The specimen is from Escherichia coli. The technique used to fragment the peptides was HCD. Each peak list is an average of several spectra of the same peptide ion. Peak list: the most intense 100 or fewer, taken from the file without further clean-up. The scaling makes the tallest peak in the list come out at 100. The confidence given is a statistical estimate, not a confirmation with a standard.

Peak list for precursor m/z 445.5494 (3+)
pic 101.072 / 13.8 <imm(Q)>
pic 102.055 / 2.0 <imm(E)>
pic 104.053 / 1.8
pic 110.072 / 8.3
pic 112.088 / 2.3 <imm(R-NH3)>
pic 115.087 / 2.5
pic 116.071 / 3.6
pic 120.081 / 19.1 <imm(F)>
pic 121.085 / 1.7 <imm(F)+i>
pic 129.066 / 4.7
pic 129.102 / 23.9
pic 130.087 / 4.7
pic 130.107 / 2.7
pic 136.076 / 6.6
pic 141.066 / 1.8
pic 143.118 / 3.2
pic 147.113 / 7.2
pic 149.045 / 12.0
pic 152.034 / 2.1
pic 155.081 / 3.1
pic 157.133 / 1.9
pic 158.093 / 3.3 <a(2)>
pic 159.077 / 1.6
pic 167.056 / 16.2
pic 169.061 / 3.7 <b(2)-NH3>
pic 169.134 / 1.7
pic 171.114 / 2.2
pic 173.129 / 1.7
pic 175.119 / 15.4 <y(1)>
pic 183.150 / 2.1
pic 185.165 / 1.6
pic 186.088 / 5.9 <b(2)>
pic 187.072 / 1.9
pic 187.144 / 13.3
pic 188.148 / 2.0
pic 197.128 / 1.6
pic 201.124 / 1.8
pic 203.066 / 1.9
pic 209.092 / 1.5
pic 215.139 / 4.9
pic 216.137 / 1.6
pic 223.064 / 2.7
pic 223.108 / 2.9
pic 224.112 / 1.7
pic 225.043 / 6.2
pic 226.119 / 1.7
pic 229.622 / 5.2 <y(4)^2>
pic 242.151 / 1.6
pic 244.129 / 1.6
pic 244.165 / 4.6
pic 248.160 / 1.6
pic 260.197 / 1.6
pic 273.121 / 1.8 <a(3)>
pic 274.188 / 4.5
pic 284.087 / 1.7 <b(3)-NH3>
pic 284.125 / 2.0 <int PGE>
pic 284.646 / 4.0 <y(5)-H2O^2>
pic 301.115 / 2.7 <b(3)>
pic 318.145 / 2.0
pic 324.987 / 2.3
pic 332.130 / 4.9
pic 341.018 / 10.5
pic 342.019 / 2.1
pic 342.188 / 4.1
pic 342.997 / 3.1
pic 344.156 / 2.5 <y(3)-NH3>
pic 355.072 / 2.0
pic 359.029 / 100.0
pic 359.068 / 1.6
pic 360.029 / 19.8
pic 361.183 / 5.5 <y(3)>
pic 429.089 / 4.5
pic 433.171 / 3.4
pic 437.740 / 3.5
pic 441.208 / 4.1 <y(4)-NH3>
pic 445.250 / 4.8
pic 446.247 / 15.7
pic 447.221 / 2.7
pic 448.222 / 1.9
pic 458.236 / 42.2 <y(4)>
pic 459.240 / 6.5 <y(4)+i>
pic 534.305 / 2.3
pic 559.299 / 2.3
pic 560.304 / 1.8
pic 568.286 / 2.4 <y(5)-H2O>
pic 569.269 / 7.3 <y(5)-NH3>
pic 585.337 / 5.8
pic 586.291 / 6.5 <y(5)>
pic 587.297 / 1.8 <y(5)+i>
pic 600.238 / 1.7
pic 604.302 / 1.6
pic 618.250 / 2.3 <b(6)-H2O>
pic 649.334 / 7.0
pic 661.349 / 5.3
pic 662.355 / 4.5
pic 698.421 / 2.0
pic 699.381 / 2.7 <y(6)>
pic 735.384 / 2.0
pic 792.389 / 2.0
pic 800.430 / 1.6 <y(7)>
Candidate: GQDSFTIQPGER (99%)
Molecular formula: C56H87N17O21
Monoisotopic mass: 1333.6262 Da
Share of listed intensity explained: 30%
Organism: Escherichia coli
Order not shown by the fragments: G1-Q2, S4-F5, G10-E11